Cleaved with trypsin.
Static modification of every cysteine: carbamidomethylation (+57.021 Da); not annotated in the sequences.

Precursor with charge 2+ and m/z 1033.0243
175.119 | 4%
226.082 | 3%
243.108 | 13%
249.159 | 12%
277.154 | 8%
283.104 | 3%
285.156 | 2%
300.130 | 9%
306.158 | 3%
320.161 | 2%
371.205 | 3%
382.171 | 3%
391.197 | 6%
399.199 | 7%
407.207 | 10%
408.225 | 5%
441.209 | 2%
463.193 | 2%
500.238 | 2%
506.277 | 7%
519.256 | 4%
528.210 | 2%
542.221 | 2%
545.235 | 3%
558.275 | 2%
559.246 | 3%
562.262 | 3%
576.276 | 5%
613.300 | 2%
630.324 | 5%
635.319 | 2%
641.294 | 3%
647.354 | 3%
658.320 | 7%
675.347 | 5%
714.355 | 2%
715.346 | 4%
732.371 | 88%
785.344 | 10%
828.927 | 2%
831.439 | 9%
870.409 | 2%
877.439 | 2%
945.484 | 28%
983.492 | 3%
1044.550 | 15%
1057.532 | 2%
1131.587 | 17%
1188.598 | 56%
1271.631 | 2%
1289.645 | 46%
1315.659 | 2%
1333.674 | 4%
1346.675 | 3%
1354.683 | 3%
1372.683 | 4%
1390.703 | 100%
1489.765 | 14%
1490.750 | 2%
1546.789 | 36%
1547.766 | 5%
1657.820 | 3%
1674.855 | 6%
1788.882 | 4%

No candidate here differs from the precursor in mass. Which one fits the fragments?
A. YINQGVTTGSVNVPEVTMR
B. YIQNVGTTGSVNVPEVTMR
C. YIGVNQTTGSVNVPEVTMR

A
Tally of matched b and y ions: 24 for A, 20 for B and 18 for C.

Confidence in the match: high
Ion assignments: 1390.703: y13+, 732.371: y6+, 1188.598: y11+, 1289.645: y12+, 1546.789: y15+, 945.484: y8+, 1131.587: y10+, 1044.550: y9+, 1489.765: y14+, 243.108: int. NQ, 249.159: a2+, 407.207: y3+, 831.439: y7+, 300.130: int. NQG, 277.154: b2+, 658.320: b6-NH3+, 506.277: y4+, 399.199: int. NQGV, 391.197: b3+, 1674.855: y16+, 576.276: b5+, 675.347: b6+, 175.119: y1+, 715.346: y6-NH3+, 1372.683: y13-H2O+, 1788.882: y17+, 1333.674: b13+, 519.256: b4+, 647.354: a6+, 559.246: b5-NH3+, 306.158: y2+, 1657.820: y16-NH3+, 1271.631: y12-H2O+, 1315.659: b13-H2O+, 635.319: y5+, 285.156: int. QGV, 877.439: b8+, 828.927: y16-H2O++, 714.355: y6-H2O+